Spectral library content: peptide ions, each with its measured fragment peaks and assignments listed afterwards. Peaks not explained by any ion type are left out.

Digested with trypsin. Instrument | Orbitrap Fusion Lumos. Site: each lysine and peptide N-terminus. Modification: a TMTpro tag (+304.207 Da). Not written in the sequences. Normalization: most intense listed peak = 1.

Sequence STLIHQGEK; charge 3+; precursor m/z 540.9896
-----
110.071 <0.561> "immonium H"
266.125 <0.082> "internal-HQ"
305.214 <0.289> "whole tag"
374.219 <0.064> "y4-H2O^2"
392.244 <0.071> "b1"
428.764 <0.159> "b5^2"
451.320 <0.980> "y1"
451.754 <0.186> "y5^2"
492.793 <0.099> "b6^2"
493.294 <0.343> "b2"
562.352 <0.401> "y2-H2O"
578.380 <0.270> "a3"
580.361 <0.369> "y2"
588.368 <0.099> "b3-H2O"
606.378 <1.000> "b3"
637.382 <0.638> "y3"
691.465 <0.140> "a4"
719.461 <0.854> "b4"
748.417 <0.178> "y4-NH3"
765.442 <0.300> "y4"
856.523 <0.076> "b5"
902.497 <0.121> "y5"
-----
How sure: almost certain

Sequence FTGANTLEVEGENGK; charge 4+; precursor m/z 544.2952
-----
187.071 <0.191> "internal-EG"
201.123 <0.214> "internal-EV-CO"
215.138 <0.133> "internal-TL"
216.097 <0.113> "internal-NT"
229.118 <0.187> "internal-EV"
243.133 <0.188> "internal-LE"
305.214 <0.394> "whole tag"
316.113 <0.054> "internal-EGE"
344.180 <0.100> "internal-TLE"
451.319 <0.593> "y1"
452.282 <0.372> "b1"
508.340 <1.000> "y2"
535.320 <0.107> "b2-H2O"
553.330 <0.288> "b2"
592.342 <0.063> "b3-H2O"
605.357 <0.496> "y3-NH3"
610.351 <0.858> "b3"
622.384 <0.398> "y3"
653.392 <0.174> "a4"
681.388 <0.887> "b4"
734.398 <0.083> "y4-NH3"
751.422 <0.044> "y4"
790.433 <0.051> "y5-H2O"
791.419 <0.159> "y5-NH3"
795.431 <0.525> "b5"
808.446 <0.234> "y5"
878.466 <0.241> "b6-H2O"
896.478 <0.312> "b6"
919.479 <0.045> "y6-H2O"
920.467 <0.076> "y6-NH3"
937.487 <0.102> "y6"
1009.563 <0.040> "b7"
1120.595 <0.052> "b8-H2O"
1121.583 <0.069> "b8-NH3"
1138.608 <0.109> "b8"
-----
How sure: almost certain

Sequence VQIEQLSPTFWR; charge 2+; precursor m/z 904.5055
-----
305.214 <0.380> "whole tag"
376.287 <0.352> "a1"
404.281 <1.000> "b1"
532.339 <0.511> "b2"
645.424 <0.357> "b3"
689.339 <0.272> "y5-NH3"
706.365 <0.320> "y5"
774.465 <0.256> "b4"
793.396 <0.249> "y6"
895.494 <0.434> "parent-H2O^2"
902.519 <0.182> "b5"
906.483 <0.207> "y7"
1015.603 <0.344> "b6"
1034.536 <0.475> "y8"
1084.618 <0.223> "b7-H2O"
1102.639 <0.280> "b7"
1163.578 <0.410> "y9"
1276.668 <0.348> "y10"
1404.719 <0.657> "y11"
-----
How sure: almost certain

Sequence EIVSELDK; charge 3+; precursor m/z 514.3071
-----
305.214 <0.230> "whole tag"
406.263 <0.079> "a1"
434.257 <0.612> "b1"
451.319 <0.540> "y1"
519.345 <0.143> "a2"
547.340 <0.938> "b2"
566.346 <1.000> "y2"
618.412 <0.063> "a3"
646.409 <0.449> "b3"
679.430 <0.263> "y3"
715.430 <0.327> "b4-H2O"
733.440 <0.228> "b4"
790.461 <0.031> "y4-H2O"
808.473 <0.036> "y4"
834.489 <0.082> "a5"
844.472 <0.150> "b5-H2O"
862.482 <0.332> "b5"
895.504 <0.062> "y5"
-----
How sure: almost certain